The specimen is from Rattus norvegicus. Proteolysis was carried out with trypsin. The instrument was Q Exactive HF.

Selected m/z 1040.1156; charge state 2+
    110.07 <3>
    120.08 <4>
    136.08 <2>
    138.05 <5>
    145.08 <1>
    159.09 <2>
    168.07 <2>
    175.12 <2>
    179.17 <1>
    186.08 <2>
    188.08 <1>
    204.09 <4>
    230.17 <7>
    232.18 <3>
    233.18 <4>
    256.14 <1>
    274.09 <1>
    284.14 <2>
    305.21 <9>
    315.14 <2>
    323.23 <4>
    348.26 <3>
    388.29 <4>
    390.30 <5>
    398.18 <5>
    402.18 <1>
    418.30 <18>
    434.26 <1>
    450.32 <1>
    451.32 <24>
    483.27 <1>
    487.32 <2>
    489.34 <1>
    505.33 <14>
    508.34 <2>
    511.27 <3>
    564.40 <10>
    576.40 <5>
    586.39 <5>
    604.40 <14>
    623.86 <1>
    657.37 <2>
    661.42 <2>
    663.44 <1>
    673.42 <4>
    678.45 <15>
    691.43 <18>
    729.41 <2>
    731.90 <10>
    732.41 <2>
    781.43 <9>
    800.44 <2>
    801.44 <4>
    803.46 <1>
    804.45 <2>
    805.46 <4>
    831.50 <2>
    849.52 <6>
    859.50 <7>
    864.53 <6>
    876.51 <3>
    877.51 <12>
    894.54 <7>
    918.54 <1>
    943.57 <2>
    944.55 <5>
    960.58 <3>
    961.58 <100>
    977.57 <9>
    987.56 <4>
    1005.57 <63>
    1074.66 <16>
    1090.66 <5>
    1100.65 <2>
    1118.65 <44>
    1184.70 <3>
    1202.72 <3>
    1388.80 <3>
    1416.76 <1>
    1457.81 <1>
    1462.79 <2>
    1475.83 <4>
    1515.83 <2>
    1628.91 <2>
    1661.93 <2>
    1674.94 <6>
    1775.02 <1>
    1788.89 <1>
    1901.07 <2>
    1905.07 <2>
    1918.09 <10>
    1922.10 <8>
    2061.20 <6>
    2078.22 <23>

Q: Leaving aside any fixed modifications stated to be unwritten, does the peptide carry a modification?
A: Yes, list a TMTpro tag on the N-terminus and a TMTpro tag on K12.

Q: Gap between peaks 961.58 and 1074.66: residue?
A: Difference 113.08, in line with leucine or isoleucine (L/I) (residue mass 113.08).

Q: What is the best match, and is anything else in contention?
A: {"(+304.21)-LSVSWQIPWNLK(+304.21)": 0.99}

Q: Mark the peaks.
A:
451.32	y1
564.40	y2
678.45	y3
864.53	y4
961.58	y5
1074.66	y6
1202.72	y7
1388.80	y8
1475.83	y9
1661.93	y11
418.30	b1
505.33	b2
604.40	b3
691.43	b4
877.51	b5
1005.57	b6
1118.65	b7
1515.83	b10
1628.91	b11
661.42	y3-NH3
944.55	y5-NH3
487.32	b2-H2O
586.39	b3-H2O
673.42	b4-H2O
859.50	b5-H2O
987.56	b6-H2O
1100.65	b7-H2O
390.30	a1
576.40	a3
663.44	a4
849.52	a5
977.57	a6
1090.66	a7
256.14	int(PW-CO)
284.14	int(PW)
315.14	int(WQ)
398.18	int(PWN)
402.18	int(SWQ)
511.27	int(IPWN)
159.09	immonium W
305.21	tag ion

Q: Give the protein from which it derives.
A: Protein O-linked-mannose beta-1,4-N-acetylglucosaminyltransferase 2 (Pomgnt2, Q5NDF0), residues 502 to 513.

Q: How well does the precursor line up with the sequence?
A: Calculated m/z 1040.1160 implies an error of -0.4 ppm.

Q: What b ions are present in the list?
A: b1, b2, b3, b4, b5, b6, b7, b10 and b11.